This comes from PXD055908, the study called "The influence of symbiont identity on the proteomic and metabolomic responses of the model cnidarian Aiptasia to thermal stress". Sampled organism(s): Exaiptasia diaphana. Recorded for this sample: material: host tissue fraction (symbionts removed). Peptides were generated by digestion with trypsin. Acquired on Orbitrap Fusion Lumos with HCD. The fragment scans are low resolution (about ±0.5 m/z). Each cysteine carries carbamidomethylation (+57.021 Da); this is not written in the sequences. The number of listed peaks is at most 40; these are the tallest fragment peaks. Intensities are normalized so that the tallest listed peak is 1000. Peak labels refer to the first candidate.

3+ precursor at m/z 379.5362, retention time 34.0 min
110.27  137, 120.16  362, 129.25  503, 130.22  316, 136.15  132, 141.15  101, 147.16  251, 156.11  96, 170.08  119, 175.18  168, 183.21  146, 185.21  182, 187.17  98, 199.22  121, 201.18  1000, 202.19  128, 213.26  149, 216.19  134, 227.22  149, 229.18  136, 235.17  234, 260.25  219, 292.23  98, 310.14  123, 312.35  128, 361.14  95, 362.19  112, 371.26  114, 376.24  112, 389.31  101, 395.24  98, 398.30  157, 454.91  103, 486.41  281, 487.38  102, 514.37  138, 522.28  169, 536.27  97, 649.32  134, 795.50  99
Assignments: 147.16 [y(1) +K]; 260.25 [y(2) +L]; 389.31 [y(3) +E]; 486.41 [y(4) +P]; 312.35 [y(5)^2 +H]; 795.50 [y(7) +GD]; 398.30 [y(7)^2]; 454.91 [y(8)^2 +L]; 229.18 [b(2) +DL]; 514.37 [b(5) +LGD]; 129.25 [y(1)-H2O]; 201.18 [a(2)]; 371.26 [y(3)-H2O or a(4)]; 110.27 [Imm-H]; 487.38 [y(4)+i]
Top candidate: DLLGDHPELK 99%
Chemical formula: C50H81N13O17; Theoretical neutral mass: 1135.5873 Da; Intensity explained: 49%; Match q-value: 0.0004; Stretches of unproven order: D1-L2, G4-D5